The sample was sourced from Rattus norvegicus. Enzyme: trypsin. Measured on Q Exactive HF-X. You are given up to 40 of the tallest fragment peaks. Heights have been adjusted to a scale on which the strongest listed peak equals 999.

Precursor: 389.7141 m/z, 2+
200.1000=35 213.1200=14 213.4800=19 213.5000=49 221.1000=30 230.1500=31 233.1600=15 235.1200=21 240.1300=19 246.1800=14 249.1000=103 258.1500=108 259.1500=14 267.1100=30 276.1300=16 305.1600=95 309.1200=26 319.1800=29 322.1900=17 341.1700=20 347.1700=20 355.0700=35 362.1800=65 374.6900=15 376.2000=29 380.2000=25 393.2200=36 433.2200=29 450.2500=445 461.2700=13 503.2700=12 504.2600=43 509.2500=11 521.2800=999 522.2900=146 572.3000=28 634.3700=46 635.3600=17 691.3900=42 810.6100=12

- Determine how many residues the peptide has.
  The peptide has 8 residues.

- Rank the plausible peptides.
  {"SGIAGAFR": 0.99}

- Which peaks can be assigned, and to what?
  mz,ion
322.1900,y2
393.2200,y3
450.2500,y4
521.2800,y5
634.3700,y6
691.3900,y7
258.1500,b3
305.1600,y2-17
376.2000,y3-17
433.2200,y4-17
504.2600,y5-17
240.1300,b3-18
230.1500,a3
347.1700,int. AGAF

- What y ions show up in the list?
  y2, y3, y4, y5, y6 and y7.